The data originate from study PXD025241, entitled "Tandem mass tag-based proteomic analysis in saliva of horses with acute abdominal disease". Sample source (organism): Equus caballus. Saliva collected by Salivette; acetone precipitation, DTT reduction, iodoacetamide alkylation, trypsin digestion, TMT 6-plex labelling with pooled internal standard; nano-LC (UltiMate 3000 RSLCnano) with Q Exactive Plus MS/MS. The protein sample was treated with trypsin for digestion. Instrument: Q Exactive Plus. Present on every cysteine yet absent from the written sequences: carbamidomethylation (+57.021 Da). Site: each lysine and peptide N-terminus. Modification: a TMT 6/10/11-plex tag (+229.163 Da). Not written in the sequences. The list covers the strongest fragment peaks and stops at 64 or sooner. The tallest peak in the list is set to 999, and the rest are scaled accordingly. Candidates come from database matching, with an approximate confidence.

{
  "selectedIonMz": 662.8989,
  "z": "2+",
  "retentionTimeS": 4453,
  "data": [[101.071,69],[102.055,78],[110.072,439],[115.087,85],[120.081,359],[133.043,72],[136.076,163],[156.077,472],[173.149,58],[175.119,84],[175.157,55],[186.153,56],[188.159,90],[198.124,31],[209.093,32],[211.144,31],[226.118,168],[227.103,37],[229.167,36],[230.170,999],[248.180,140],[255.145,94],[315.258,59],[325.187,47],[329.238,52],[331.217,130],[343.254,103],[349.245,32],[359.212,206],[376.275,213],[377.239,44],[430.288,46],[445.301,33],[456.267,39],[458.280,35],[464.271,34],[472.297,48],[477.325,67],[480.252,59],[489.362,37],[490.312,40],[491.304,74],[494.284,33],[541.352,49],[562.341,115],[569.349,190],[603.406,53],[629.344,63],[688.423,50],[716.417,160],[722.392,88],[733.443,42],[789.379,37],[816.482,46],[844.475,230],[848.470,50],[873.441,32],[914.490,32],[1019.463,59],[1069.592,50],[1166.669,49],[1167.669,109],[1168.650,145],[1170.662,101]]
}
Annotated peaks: 136.08 (imm. Y), 230.17 (tag ion), 331.22 (b1), 376.28 (y1), 490.31 (y2), 494.28 (b2), 603.41 (y3), 722.39 (b4)
Peptide matches:
#1 TYLDINK (65%)
Observed mass: 1323.783 Da